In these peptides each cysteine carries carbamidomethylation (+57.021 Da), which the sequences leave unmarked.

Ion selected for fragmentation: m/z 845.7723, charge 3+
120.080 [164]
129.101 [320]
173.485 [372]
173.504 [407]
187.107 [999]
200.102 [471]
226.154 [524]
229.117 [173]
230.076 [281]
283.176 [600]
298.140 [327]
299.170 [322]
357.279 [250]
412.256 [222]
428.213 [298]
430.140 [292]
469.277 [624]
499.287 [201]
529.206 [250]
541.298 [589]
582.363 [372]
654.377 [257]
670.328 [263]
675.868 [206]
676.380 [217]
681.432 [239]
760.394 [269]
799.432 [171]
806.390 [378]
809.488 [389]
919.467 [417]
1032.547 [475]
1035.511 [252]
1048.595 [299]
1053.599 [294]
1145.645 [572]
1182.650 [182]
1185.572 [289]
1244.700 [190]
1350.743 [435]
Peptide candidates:
1) AQVEIITDGEEPAEMIQVLGPKPA | 0.99
Modifications: none
Formula: C111H183N27O38S
Precursor error: +0.5 ppm
Matched intensity: 56%
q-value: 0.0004
Neutral mass: 2534.295 Da
Residues whose order the peaks leave open: A1-Q2, T7-E11, P12-A13, M15-I16, P21-K22, P23-A24
Annotation: y2 at 187.11, b2 at 200.10, PK internal at 226.15, VE internal at 229.12, y6-NH3^2+ at 283.18, EPA internal at 298.14, b3 at 299.17, y4 at 412.26, b4 at 428.21, y5 at 469.28, b5 at 541.30, y6 at 582.36, b6 at 654.38, y13^2+ at 675.87, y7 at 681.43, y8 at 809.49, y10 at 1053.60, y11 at 1182.65, b11 at 1185.57, y13 at 1350.74

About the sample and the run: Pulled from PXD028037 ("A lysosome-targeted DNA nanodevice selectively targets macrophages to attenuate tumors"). Material from Mus musculus was analysed. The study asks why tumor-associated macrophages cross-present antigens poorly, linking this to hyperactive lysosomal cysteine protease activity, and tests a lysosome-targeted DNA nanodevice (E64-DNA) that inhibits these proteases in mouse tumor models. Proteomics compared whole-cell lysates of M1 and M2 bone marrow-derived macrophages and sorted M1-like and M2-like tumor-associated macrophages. Protein cleavage by trypsin. The peptide ions were fragmented by HCD; the mass spectrometer was Orbitrap Fusion Lumos.